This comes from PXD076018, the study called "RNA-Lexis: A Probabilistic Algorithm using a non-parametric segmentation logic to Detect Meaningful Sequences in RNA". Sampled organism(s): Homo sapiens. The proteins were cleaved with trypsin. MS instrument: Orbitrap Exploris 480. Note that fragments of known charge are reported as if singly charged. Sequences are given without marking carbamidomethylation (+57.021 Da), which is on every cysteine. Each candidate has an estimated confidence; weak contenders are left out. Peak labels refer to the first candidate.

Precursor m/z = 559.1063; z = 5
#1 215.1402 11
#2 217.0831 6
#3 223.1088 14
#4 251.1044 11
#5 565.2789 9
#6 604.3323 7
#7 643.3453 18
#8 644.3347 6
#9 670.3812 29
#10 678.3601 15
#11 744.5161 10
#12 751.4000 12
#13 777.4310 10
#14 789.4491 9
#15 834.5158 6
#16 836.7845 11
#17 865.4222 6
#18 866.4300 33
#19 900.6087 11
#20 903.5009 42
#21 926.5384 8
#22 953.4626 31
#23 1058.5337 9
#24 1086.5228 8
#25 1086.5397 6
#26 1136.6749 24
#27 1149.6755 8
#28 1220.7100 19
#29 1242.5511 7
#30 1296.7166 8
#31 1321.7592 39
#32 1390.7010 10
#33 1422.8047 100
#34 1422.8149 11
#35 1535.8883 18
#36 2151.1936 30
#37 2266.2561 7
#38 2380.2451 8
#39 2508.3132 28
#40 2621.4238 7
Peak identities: 1149.6755 (y10); 1220.7100 (y11); 1321.7592 (y12); 1422.8047 (y13); 1535.8883 (y14); 2151.1936 (y19); 2266.2561 (y20); 2380.2451 (y21); 2508.3132 (y23); 836.7845 (y23+++); 2621.4238 (y24); 670.3812 (b19+++); 215.1402 (int. LT)
Sequence: AVLGANDPEKNFLTTAIRPHGIFGPR
Match confidence: 90%
Mods: none | Elemental formula: C126H199N37O35 | Theoretical neutral mass: 2790.4929 Da | Error: +0.8 ppm | Bond coverage: 11 of 25 | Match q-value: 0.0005 | Protein's organism: Homo sapiens | Precursor neutral mass: 2790.495 Da | Residues the ladder does not order: A1-V2, G4-A5, P8-F12, I17-P19, H20-R26